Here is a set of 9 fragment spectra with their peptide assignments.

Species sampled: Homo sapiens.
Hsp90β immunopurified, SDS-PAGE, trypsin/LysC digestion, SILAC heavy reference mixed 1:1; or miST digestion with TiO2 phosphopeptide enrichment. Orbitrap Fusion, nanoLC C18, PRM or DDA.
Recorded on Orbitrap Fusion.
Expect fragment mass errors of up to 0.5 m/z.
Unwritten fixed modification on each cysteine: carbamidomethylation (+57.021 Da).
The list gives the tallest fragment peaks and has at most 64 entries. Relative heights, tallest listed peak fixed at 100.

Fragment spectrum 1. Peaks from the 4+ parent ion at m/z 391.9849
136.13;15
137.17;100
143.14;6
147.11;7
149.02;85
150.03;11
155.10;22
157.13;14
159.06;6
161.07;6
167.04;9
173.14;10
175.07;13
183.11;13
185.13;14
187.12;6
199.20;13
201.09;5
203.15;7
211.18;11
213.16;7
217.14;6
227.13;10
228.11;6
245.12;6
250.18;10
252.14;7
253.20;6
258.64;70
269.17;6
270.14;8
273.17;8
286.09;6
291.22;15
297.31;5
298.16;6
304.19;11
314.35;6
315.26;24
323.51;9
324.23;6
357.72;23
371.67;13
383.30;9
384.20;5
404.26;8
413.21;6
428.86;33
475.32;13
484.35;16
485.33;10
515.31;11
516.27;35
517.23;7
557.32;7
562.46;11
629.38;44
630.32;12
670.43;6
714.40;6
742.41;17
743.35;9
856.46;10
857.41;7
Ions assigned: 155.10 = y(1)+, 291.22 = y(2)+, 404.26 = y(3)+, 475.32 = y(4)+, 562.46 = y(5)+, 304.19 = b(2)+, 201.09 = b(3)++, 516.27 = b(4)+, 258.64 = b(4)++, 629.38 = b(5)+, 315.26 = b(5)++, 742.41 = b(6)+, 371.67 = b(6)++, 856.46 = b(7)+, 428.86 = b(7)++, 137.17 = y(1)-H2O+, 517.23 = b(4)+ isotope, 630.32 = b(5)+ isotope, 743.35 = b(6)+ isotope, 857.41 = b(7)+ isotope
Match: HR[Label:13C(6)15N(4)]PDLINFSALK[Label:13C(6)15N(2)]K[Label:13C(6)15N(2)]
Confidence in the match: high, 99%
Calculated mass: 1563.9096 Da | Matched intensity: 50% | Bonds covered: 11 of 12 | From protein: MICAL-like protein 2 (MICALL2, Q8IY33) | Organism: Homo sapiens | Neutral mass: 1563.910 Da

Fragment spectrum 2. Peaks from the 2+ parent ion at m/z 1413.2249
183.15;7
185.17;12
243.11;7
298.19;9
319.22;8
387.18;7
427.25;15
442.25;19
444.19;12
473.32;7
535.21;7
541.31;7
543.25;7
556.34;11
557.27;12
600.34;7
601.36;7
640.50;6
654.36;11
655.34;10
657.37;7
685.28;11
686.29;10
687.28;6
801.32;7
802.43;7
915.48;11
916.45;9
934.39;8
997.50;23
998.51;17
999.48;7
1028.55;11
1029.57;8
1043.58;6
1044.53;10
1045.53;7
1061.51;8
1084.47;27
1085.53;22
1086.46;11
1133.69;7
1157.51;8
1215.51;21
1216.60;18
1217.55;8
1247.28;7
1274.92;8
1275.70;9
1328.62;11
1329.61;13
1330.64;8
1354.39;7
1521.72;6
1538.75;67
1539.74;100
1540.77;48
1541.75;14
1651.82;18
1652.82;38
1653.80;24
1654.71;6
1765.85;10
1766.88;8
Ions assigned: 185.17 = y(1)+, 442.25 = y(3)+, 557.27 = y(4)+, 686.29 = y(5)+, 997.50 = y(8)+, 1084.47 = y(9)+, 1215.51 = y(10)+, 1328.62 = y(11)+, 1538.75 = y(13)+, 1651.82 = y(14)+, 1061.51 = b(10)+, 1521.72 = y(13)-NH3+, 387.18 = b(4)-H2O+, 444.19 = b(5)-H2O+, 541.31 = b(6)-H2O+, 654.36 = b(7)-H2O+, 801.32 = b(8)-H2O+, 802.43 = b(8)-NH3+, 915.48 = b(9)-H2O+, 1043.58 = b(10)-H2O+, 1044.53 = b(10)-NH3+, 1157.51 = b(11)-NH3+, 998.51 = y(8)+ isotope, 1045.53 = b(10)-NH3+ isotope, 1085.53 = y(9)+ isotope, 1216.60 = y(10)+ isotope
Match: EFGAGPLFNQILPLLMSPTLEDQER[Label:13C(6)15N(4)]
Confidence in the match: high, 99%
Calculated mass: 2824.4345 Da | Matched intensity: 44% | Bonds covered: 11 of 24 | From protein: Splicing factor 3B subunit 1 (SF3B1, O75533) | Organism: Homo sapiens | Neutral mass: 2824.435 Da

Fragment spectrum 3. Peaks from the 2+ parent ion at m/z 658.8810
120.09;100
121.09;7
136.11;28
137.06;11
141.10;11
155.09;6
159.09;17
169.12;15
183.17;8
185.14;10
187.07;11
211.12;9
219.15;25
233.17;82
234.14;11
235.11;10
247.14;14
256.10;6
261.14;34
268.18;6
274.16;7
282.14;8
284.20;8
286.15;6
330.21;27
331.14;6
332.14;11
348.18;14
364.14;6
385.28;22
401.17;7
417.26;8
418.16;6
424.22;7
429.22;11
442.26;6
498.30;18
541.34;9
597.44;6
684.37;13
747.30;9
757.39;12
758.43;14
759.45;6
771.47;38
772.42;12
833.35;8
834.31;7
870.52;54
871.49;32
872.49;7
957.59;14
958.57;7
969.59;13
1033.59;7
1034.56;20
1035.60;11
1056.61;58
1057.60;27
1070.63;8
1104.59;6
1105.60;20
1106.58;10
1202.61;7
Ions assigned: 155.09 = y(1)+, 284.20 = y(2)+, 385.28 = y(3)+, 498.30 = y(4)+, 597.44 = y(5)+, 684.37 = y(6)+, 771.47 = y(7)+, 870.52 = y(8)+, 969.59 = y(9)+, 1056.61 = y(10)+, 261.14 = b(2)+, 348.18 = b(3)+, 1033.59 = b(10)+, 330.21 = b(3)-H2O+, 429.22 = b(4)-H2O+, 233.17 = a(2)+, 772.42 = y(7)+ isotope, 871.49 = y(8)+ isotope, 1057.60 = y(10)+ isotope
Match: FLSVVSSVLTEK[Label:13C(6)15N(2)]
Confidence in the match: high, 99%
Calculated mass: 1315.7479 Da | Matched intensity: 47% | Bonds covered: 10 of 11 | From protein: Hemoglobin subunit zeta (HBZ, P02008) | Organism: Homo sapiens | Neutral mass: 1315.747 Da

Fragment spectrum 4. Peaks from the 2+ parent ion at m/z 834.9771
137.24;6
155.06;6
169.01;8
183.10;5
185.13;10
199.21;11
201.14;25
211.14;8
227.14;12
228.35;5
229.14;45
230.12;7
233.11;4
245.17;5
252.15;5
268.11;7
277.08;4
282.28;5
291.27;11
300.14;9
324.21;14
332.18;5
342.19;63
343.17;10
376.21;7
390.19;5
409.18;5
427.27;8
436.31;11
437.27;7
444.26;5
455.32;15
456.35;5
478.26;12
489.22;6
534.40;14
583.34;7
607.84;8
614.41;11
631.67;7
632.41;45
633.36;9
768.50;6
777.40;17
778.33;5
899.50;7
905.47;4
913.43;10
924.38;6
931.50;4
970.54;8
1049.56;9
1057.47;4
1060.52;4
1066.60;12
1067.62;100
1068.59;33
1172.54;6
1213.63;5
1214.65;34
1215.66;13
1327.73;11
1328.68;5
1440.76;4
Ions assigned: 155.06 = y(1)+, 291.27 = y(2)+, 632.41 = y(5)+, 768.50 = y(6)+, 899.50 = y(7)+, 970.54 = y(8)+, 1067.62 = y(9)+, 534.40 = y(9)++, 1214.65 = y(10)+, 607.84 = y(10)++, 1327.73 = y(11)+, 1440.76 = y(12)+, 229.14 = b(2)+, 342.19 = b(3)+, 455.32 = b(4)+, 614.41 = y(5)-H2O+, 1049.56 = y(9)-H2O+, 211.14 = b(2)-H2O+, 324.21 = b(3)-H2O+, 201.14 = a(2)+, 427.27 = a(4)+, 456.35 = b(4)+ isotope, 633.36 = y(5)+ isotope, 1068.59 = y(9)+ isotope, 1215.66 = y(10)+ isotope, 1328.68 = y(11)+ isotope
Match: EVLLFPAMK[Label:13C(6)15N(2)]PEDK[Label:13C(6)15N(2)]K[Label:13C(6)15N(2)]
Confidence in the match: high, 99%
Calculated mass: 1667.9383 Da | Matched intensity: 66% | Bonds covered: 10 of 13 | From protein: Lysine--tRNA ligase (KARS1, Q15046) | Organism: Homo sapiens | Neutral mass: 1667.940 Da

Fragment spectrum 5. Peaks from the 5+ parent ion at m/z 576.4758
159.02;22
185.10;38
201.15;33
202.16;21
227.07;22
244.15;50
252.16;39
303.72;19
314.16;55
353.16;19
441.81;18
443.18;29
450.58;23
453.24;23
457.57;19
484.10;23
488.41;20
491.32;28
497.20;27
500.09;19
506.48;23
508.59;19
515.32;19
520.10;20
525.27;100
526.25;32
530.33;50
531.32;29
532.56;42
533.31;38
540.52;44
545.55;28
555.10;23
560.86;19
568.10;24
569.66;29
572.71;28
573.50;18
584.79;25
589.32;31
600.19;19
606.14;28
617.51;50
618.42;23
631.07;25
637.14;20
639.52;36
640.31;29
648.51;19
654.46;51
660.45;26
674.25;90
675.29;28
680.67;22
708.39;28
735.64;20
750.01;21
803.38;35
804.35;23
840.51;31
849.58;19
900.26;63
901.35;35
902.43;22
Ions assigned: 185.10 = y(1)+, 314.16 = y(2)+, 443.18 = y(3)+, 530.33 = y(4)+, 674.25 = y(6)+, 803.38 = y(7)+, 900.26 = y(8)+, 244.15 = b(3)+, 525.27 = b(5)+, 654.46 = b(6)+, 589.32 = b(10)++, 708.39 = b(12)++, 840.51 = b(14)++, 750.01 = b(13)-H2O++, 159.02 = a(2)+, 526.25 = b(5)+ isotope, 675.29 = y(6)+ isotope, 804.35 = y(7)+ isotope, 901.35 = y(8)+ isotope
Match: SVGR[Label:13C(6)15N(4)]DER[Label:13C(6)15N(4)]EDITHTYK[Label:13C(6)15N(2)]YPEGSSEER[Label:13C(6)15N(4)]
Confidence in the match: high, 99%
Calculated mass: 2877.3399 Da | Matched intensity: 42% | Bonds covered: 13 of 23 | From protein: Protein-glutamine gamma-glutamyltransferase 2 (TGM2, P21980) | Organism: Homo sapiens | Neutral mass: 2877.343 Da

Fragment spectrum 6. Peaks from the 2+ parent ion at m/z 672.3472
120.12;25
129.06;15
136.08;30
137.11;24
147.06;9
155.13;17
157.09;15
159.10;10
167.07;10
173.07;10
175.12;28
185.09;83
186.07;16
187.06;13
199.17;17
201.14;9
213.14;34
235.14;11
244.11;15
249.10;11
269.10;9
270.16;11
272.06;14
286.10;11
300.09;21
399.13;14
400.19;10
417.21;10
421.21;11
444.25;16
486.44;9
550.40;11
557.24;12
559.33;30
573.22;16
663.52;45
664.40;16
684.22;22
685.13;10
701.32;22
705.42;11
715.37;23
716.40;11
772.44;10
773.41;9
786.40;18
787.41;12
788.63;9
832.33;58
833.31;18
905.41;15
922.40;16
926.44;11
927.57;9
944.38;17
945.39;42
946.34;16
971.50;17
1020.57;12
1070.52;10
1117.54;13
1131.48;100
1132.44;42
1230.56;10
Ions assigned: 286.10 = y(2)+, 444.25 = y(4)+, 573.22 = y(5)+, 701.32 = y(6)+, 832.33 = y(7)+, 945.39 = y(8)+, 1131.48 = y(10)+, 1230.56 = y(11)+, 213.14 = b(2)+, 270.16 = b(3)+, 399.13 = b(4)+, 167.07 = y(1)-H2O+, 269.10 = y(2)-NH3+, 185.09 = y(1)+ or a(2)+, 663.52 = precursor-H2O++, 833.31 = y(7)+ isotope, 946.34 = y(8)+ isotope, 1132.44 = y(10)+ isotope
Match: LVGEIMQETGTR[Label:13C(6)15N(4)]
Confidence in the match: high, 99%
Calculated mass: 1342.6790 Da | Matched intensity: 45% | Bonds covered: 9 of 11 | From protein: Vigilin (HDLBP, Q00341) | Organism: Homo sapiens | Neutral mass: 1342.680 Da

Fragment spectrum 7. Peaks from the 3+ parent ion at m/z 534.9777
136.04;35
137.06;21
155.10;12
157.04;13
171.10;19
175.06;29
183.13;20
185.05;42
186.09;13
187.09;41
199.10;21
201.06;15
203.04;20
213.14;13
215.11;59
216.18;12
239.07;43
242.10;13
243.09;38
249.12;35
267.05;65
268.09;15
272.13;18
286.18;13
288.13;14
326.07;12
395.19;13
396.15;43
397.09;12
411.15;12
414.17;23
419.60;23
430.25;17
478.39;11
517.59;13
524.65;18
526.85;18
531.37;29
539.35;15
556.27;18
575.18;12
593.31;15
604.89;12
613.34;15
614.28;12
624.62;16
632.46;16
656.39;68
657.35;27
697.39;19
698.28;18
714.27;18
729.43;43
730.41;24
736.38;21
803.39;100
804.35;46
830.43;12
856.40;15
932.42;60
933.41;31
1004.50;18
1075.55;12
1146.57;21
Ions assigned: 155.10 = y(1)+, 531.37 = y(4)+, 632.46 = y(5)+, 729.43 = y(6)+, 830.43 = y(7)+, 1004.50 = y(9)+, 1075.55 = y(10)+, 1146.57 = y(11)+, 243.09 = b(2)+, 326.07 = b(3)-H2O+, 856.40 = b(9)-H2O+, 215.11 = a(2)+, 730.41 = y(6)+ isotope
Match: IETIAASSTPTPIR[Label:13C(6)15N(4)]K[Label:13C(6)15N(2)]
Confidence in the match: high, 99%
Calculated mass: 1601.9107 Da | Matched intensity: 20% | Bonds covered: 9 of 14 | From protein: Arf-GAP with GTPase, ANK repeat and PH domain-containing protein 3 (AGAP3, Q96P47) | Organism: Homo sapiens | Neutral mass: 1601.911 Da

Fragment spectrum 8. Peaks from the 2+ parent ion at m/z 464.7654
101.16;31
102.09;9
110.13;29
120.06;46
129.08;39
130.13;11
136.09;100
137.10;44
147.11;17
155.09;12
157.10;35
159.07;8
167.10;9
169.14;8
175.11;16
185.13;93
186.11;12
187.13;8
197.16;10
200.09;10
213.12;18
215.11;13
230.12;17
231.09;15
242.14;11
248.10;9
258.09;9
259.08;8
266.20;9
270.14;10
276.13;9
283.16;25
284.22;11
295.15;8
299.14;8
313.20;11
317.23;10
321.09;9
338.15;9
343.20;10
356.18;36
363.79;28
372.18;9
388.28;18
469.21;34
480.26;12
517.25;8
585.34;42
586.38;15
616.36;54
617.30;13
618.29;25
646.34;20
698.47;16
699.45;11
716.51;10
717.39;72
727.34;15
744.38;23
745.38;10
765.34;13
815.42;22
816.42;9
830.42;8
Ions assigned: 299.14 = y(2)+, 356.18 = y(3)+, 469.21 = y(4)+, 616.36 = y(5)+, 815.42 = y(7)+, 313.20 = b(3)+, 338.15 = y(3)-H2O+, 295.15 = b(3)-H2O+, 157.10 = a(2)+, 167.10 = b(2)-H2O+ or y(1)-H2O+, 185.13 = y(1)+ or b(2)+, 727.34 = b(7)-NH3+ or y(6)-NH3+, 744.38 = y(6)+ or b(7)+, 120.06 = immonium F, 617.30 = y(5)+ isotope, 816.42 = y(7)+ isotope
Match: LAQFIGNR[Label:13C(6)15N(4)]
Confidence in the match: high, 99%
Calculated mass: 927.5166 Da | Matched intensity: 33% | Bonds covered: 5 of 7 | From protein: Nucleolar protein 56 (NOP56, O00567) | Organism: Homo sapiens | Neutral mass: 927.516 Da

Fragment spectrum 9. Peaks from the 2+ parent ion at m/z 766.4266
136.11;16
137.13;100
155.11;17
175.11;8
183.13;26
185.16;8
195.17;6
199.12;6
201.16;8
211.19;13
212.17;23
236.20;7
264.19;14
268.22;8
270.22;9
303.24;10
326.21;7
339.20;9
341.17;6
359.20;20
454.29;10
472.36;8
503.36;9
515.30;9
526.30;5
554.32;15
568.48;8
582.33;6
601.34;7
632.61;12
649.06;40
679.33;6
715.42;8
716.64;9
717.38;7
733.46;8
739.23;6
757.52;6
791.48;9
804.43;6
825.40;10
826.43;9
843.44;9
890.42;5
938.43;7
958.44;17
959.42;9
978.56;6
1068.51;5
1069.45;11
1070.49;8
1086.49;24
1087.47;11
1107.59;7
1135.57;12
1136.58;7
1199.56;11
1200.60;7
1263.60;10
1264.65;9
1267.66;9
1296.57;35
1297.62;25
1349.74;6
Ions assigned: 155.11 = y(1)+, 212.17 = y(2)+, 359.20 = y(3)+, 472.36 = y(4)+, 601.34 = y(5)+, 715.42 = y(6)+, 843.44 = y(7)+, 958.44 = y(8)+, 1086.49 = y(9)+, 1199.56 = y(10)+, 1296.57 = y(11)+, 649.06 = y(11)++, 717.38 = y(12)++, 236.20 = b(2)+, 137.13 = y(1)-H2O+, 195.17 = y(2)-NH3+, 341.17 = y(3)-H2O+, 454.29 = y(4)-H2O+, 825.40 = y(7)-H2O+, 1068.51 = y(9)-H2O+, 1069.45 = y(9)-NH3+, 1349.74 = a(12)+, 757.52 = precursor-H2O++, 959.42 = y(8)+ isotope, 1070.49 = y(9)-NH3+ isotope, 1087.47 = y(9)+ isotope, 1200.60 = y(10)+ isotope, 1297.62 = y(11)+ isotope
Match: VK[Label:13C(6)15N(2)]PLQDQNELFGK[Label:13C(6)15N(2)]
Confidence in the match: high, 99%
Calculated mass: 1530.8377 Da | Matched intensity: 58% | Bonds covered: 12 of 12 | From protein: Splicing factor 3A subunit 3 (SF3A3, Q12874) | Organism: Homo sapiens | Neutral mass: 1530.839 Da